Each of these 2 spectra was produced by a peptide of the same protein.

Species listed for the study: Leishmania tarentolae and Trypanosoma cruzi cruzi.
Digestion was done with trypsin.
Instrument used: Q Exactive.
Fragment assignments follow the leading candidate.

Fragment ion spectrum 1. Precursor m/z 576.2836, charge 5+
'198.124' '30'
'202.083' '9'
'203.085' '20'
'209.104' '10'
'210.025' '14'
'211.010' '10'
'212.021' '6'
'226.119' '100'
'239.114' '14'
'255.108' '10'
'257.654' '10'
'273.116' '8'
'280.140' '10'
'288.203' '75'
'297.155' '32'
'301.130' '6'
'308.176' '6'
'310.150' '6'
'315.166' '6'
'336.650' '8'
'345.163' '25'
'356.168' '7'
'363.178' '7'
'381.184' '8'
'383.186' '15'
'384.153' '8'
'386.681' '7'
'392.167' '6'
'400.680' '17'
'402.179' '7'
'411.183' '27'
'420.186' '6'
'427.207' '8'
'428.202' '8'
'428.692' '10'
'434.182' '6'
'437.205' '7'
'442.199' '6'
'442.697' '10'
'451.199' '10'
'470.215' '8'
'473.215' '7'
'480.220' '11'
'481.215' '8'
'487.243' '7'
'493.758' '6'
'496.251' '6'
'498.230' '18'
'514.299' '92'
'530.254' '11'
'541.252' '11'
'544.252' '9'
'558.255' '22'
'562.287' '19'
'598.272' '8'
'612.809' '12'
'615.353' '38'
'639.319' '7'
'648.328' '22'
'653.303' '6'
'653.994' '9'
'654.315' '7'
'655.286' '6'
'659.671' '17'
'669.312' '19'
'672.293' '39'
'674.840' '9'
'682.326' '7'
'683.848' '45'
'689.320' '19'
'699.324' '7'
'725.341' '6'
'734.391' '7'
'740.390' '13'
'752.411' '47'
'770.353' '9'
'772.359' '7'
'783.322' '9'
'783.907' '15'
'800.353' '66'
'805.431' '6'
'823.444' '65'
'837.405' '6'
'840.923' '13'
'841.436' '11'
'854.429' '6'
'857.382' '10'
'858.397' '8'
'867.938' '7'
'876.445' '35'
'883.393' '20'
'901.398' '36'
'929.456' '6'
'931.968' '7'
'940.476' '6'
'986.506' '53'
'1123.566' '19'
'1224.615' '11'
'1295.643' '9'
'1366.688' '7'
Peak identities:
ion	m/z
y2 +LR	288.20
y4 +PE	514.30
y4++	257.65
y5 +T	615.35
y5++	308.18
y6 +H	752.41
y7 +A	823.44
y8 +Y	986.51
y8++	493.76
y9 +H	1123.57
y9++	562.29
y10 +T	1224.62
y10++	612.81
y11 +A	1295.64
y11++	648.33
y12 +A	1366.69
y12++	683.85
y13++ +L	740.39
y14++ +S	783.91
y15++ +N	840.92
y16++ +A	876.45
y17++ +Q	940.48
y18+++ +P	659.67
b2 +MA	203.09
b4 +AH	411.18
b5 +F	558.26
b6 +N	672.29
b6++	336.65
b7 +Q	800.35
b7++	400.68
b8 +T	901.40
b8++	451.20
y6-H2O	734.39
y7-H2O	805.43
y11-H2O++	639.32
y12-H2O++	674.84
y16-NH3++	867.94
y17-NH3++	931.97
b7-NH3	783.32
b7-NH3++	392.17
b8-H2O	883.39
b8-H2O++	442.20
a4	383.19
a5	530.25
a7	772.36
internal-PQ-CO	198.12
internal-NS	202.08
internal-AH	209.10
internal-PQ	226.12
internal-TH	239.11
internal-AAH	280.14
internal-PQA	297.16
internal-HY	301.13
internal-ATH	310.15
internal-NSL	315.17
internal-THY	402.18
internal-AAHF	427.21
internal-AHFN	470.22
internal-ATHY	473.22
internal-PQANS	498.23
Candidates, best first:
  MAAHFNQTPQANSLAATHYAHTPELR (confidence 0.99)

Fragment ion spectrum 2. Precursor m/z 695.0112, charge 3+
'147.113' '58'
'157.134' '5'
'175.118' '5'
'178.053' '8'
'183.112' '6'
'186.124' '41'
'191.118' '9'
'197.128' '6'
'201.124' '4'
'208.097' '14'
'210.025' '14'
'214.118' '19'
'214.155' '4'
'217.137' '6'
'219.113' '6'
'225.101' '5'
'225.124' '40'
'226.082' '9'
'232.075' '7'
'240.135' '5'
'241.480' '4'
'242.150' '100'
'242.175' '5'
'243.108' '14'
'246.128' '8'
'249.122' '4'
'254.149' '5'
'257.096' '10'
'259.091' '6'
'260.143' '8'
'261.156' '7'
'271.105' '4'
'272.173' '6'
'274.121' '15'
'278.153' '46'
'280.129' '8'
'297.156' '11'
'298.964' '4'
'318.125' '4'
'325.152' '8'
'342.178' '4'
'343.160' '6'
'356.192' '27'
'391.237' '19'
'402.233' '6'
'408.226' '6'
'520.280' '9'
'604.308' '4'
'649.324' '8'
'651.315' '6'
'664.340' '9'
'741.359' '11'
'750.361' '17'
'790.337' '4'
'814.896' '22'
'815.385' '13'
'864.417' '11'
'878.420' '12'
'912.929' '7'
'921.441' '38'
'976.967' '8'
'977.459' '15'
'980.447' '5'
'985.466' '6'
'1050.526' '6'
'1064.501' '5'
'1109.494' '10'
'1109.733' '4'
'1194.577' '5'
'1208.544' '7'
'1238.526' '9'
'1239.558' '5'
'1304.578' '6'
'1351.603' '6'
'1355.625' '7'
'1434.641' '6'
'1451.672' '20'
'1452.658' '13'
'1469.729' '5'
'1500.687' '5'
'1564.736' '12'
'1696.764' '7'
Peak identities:
ion	m/z
y1 +K	147.11
y2 +M	278.15
y3 +L	391.24
y4 +E	520.28
y5 +E	649.32
y10++	664.34
y12++ +GD	750.36
y14++ +VE	864.42
y15++ +N	921.44
y16++ +Q	985.47
b2 +IQ	242.15
b3 +N	356.19
y2-H2O	260.14
y8-NH3	1064.50
y12-H2O++	741.36
y15-NH3++	912.93
b2-NH3	225.12
a2	214.16
internal-NV-CO	186.12
internal-NV	214.12
internal-QN	243.11
internal-EE	259.09
internal-NVE-H2O	325.15
internal-QNV	342.18
internal-NVE	343.16
Candidates, best first:
  IQNVEGDVFRFEEELMK (confidence 0.99)

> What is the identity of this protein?
Uncharacterized protein (LtaPh_0805500, A0A640KEM1, Leishmania tarentolae).

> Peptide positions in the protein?
MAAHFNQTPQANSLAATHYAHTPELR (45-70), IQNVEGDVFRFEEELMK (224-240).

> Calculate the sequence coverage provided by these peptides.
Coverage: 43 of 276 residues, 16%.